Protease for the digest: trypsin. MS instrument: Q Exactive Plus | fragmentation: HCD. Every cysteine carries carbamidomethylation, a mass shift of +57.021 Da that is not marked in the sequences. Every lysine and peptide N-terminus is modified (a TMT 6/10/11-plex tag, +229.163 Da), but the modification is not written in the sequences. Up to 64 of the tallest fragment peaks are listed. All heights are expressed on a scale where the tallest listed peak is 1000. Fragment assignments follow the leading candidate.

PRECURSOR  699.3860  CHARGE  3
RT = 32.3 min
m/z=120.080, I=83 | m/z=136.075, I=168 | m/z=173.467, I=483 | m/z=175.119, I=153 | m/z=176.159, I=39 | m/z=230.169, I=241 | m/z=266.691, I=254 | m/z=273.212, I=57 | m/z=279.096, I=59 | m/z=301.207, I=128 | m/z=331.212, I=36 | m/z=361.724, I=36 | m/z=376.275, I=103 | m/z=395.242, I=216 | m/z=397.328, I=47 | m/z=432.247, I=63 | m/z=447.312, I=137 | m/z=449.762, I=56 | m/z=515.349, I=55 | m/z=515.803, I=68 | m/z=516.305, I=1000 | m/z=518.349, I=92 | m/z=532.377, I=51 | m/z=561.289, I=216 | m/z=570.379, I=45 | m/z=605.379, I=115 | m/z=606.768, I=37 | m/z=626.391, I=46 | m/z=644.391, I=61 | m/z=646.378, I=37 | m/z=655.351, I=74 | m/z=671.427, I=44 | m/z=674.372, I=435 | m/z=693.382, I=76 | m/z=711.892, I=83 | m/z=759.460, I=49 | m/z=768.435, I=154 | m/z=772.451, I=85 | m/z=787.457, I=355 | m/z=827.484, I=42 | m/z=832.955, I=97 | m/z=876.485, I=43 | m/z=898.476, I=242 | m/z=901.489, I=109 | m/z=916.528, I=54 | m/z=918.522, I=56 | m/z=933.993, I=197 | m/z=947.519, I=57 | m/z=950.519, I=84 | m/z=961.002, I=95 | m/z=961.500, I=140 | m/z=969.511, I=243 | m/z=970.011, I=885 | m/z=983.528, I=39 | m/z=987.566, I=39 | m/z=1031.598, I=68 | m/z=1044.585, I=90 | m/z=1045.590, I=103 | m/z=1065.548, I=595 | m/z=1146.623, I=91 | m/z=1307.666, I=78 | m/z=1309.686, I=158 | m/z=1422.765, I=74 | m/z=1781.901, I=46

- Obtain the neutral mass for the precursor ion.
  (m/z − 1.00728) × 3 = 2095.136 Da.

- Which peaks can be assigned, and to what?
  136.08: Imm-Y
175.12: y1
230.17: tag ion
266.69: y2 2+
273.21: a1
279.10: int(YD)
301.21: b1
331.21: y3 2+
395.24: y4 2+
432.25: b2
515.35: y2-NH3
516.31: y6 2+
532.38: y2
561.29: b3
644.39: y3-NH3
646.38: a4
655.35: y8 2+
674.37: b4
693.38: prec-H2O 3+
711.89: y9 2+
759.46: a5
768.44: y10 2+
772.45: y4-NH3
787.46: b5
832.96: y11 2+
898.48: y12 2+
901.49: y5-NH3
918.52: y5
950.52: b6
1031.60: y6
1065.55: b7
1146.62: y7
1307.67: b9
1309.69: y8
1422.77: y9

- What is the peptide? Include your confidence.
  * AMELIYDLEQEKR (99%)
Another precursor seems to contribute: IINTSSAAGLFGNFGQTNYSAAK, 4+, precursor 698.37. Ions: y1 376.28, y2 447.31, y3 518.35, b3 570.38, y4 605.38, b4 671.43, b7 916.53, y7 983.53, b8 987.57, b9 1044.59